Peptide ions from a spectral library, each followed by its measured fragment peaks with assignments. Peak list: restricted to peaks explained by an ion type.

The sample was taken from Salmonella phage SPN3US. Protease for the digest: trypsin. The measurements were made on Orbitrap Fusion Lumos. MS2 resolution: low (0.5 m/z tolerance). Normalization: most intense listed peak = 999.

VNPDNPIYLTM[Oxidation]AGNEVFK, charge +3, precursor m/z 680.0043
120.2 398 imm(F)
136.1 774 imm(Y)
147.2 384 y1
186.1 293 a2
294.2 548 y2
507.0 398 y9^2
540.3 812 b5
620.3 228 b6-NH3
637.3 435 b6
693.4 842 y6
733.3 234 b7-NH3
750.3 478 b7
764.4 999 y7
896.4 307 b8-NH3
911.4 635 y8
913.4 244 b8
1012.4 663 y9
1125.5 267 y10
Match confidence: almost certain

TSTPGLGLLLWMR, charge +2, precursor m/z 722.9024
104.0 100 imm(M)
157.1 131 y1-H2O
159.1 99 imm(W)
171.1 288 b2-H2O
175.1 230 y1
492.3 269 y3
578.3 999 y10^2
605.3 298 y4
619.8 365 y11-H2O^2
628.9 205 y11^2
714.1 113 prec-H2O^2
718.3 401 y5
831.4 189 y6
888.4 839 y7
889.4 105 y7 M+1
1001.5 279 y8
1058.5 341 y9
1155.5 753 y10
Match confidence: almost certain